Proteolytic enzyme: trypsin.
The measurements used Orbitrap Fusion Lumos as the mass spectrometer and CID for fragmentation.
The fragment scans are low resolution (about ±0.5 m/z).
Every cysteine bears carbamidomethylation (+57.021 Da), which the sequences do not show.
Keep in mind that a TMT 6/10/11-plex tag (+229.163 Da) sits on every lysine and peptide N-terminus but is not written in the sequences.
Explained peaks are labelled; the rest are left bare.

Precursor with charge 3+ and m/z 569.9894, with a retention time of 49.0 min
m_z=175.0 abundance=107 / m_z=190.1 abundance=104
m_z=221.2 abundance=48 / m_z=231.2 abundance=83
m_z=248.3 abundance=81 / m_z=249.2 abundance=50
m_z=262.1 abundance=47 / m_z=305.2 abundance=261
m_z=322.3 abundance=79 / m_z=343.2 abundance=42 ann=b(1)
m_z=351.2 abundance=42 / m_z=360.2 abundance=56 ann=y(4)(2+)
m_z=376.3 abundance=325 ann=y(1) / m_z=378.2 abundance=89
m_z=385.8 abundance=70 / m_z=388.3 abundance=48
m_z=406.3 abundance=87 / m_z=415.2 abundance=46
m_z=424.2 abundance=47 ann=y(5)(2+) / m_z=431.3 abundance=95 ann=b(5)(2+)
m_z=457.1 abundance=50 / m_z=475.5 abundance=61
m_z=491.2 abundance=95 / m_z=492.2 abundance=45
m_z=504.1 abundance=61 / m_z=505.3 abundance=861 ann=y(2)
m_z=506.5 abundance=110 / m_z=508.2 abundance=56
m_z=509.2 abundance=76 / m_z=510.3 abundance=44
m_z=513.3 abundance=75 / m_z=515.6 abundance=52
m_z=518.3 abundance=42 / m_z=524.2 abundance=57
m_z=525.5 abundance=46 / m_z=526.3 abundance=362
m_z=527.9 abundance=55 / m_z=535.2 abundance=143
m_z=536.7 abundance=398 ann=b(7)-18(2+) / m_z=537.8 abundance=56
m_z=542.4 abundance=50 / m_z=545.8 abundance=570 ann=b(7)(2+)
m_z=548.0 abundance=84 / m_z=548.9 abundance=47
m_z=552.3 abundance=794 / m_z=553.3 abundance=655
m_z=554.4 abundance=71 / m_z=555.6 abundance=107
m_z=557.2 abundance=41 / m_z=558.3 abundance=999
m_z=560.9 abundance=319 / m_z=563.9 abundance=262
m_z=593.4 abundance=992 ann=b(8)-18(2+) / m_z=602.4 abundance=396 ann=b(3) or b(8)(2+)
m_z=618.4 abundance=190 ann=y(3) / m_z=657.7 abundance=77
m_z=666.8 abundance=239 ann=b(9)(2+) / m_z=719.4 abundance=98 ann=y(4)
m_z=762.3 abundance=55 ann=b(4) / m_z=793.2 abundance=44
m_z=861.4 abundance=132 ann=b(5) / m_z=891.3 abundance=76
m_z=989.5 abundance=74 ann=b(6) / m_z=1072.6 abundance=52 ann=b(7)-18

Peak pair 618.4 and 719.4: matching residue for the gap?
Between the peaks lies a gap of 101.0, matching threonine (T), for which the residue mass is 101.0.

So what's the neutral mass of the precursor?
1706.946 Da = 3 × (m/z − 1.00728).

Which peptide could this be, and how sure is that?
LQMCVQTLEK (very high, 99%)

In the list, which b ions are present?
b1, b4, b5, b6, b7 and b9.

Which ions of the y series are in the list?
y1, y2, y3, y4 and y5.

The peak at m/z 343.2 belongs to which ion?
m/z 343.2 is due to b(1), that is, the first residue (L), charge 1+.